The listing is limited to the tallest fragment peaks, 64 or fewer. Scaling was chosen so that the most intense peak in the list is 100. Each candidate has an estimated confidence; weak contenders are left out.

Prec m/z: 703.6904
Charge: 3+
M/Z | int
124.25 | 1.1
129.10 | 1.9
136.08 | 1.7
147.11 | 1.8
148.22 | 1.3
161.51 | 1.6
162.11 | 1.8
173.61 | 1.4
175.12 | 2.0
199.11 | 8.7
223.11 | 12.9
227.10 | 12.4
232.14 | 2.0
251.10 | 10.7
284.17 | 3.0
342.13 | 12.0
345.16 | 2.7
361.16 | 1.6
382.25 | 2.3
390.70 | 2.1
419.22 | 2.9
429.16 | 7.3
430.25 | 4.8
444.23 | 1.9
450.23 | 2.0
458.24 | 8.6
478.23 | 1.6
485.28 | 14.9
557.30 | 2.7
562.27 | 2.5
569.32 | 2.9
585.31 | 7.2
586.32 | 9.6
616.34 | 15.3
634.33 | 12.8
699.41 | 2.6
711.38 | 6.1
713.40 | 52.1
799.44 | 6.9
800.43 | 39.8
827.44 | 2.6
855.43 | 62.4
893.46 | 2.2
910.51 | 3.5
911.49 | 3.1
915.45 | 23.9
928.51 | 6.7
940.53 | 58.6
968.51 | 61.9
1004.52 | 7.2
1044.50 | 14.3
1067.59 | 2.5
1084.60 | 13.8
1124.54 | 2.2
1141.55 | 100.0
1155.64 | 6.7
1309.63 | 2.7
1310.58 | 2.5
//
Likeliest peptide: RGASLPESGLPEDSPPSSLGR
Est. probability: 0.99
Other possibilities: n/a
Molecular formula: C88H145N27O33; Intensity explained: 76%; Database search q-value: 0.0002; From protein: Active breakpoint cluster region-related protein (LOC113499010, A0A7E5W3B9); Organism: Trichoplusia ni; Order not shown by the fragments: R1-L5, P6-E7, S8-G9, P16-L19
Fragment annotation: 175.12 y_1; 199.11 internal PE-CO; 227.10 internal PE; 232.14 y_2; 342.13 internal PED; 390.70 b_8-H2O++; 419.22 b_9-H2O++; 429.16 internal PEDS; 485.28 b_5; 562.27 y_11-H2O++; 616.34 y_6; 711.38 b_7; 713.40 y_7; 800.43 y_8; 827.44 a_9; 855.43 b_9; 915.45 y_9; 940.53 a_10; 968.51 b_10; 1044.50 y_10; 1141.55 y_11; 1309.63 b_13

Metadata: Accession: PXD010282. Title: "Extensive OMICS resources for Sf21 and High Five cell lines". The study covers Spodoptera frugiperda and Trichoplusia ni. Experimental condition: strain: High Five; material: cells; extract: tryptic peptides, high pH reversed-phase prefractionated; method: MaxQuant Andromeda peak list, HCD FTMS. Digested with trypsin. Note that fragments of known charge are reported as if singly charged.